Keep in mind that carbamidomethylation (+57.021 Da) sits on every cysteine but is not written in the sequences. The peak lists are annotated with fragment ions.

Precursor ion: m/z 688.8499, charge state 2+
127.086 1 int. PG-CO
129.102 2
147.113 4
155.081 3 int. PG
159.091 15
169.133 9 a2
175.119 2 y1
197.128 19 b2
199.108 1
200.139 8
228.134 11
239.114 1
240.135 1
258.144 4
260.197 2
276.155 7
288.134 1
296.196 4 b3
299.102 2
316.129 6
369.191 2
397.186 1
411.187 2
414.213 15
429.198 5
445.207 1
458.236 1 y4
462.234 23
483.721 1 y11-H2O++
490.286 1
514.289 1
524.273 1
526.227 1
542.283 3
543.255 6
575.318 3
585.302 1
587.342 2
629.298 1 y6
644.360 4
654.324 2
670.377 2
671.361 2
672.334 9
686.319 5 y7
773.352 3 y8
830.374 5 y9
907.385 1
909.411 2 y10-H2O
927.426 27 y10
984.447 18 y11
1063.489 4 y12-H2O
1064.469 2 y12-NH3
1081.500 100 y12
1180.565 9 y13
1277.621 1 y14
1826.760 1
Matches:
1) VPVPGPGSGGNGPER [99%]
Modified residues: none
Chemical formula: C58H93N19O20
Backbone bonds with an ion: 11 of 14
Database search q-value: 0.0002
Observed mass: 1375.685 Da
Order taken from the database: G10-N11, G12-E14

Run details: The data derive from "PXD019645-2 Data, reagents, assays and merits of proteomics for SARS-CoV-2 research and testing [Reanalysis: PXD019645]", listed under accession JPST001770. The enzyme used for digestion was trypsin. The mass spectrometer used for acquisition was Orbitrap Fusion Lumos.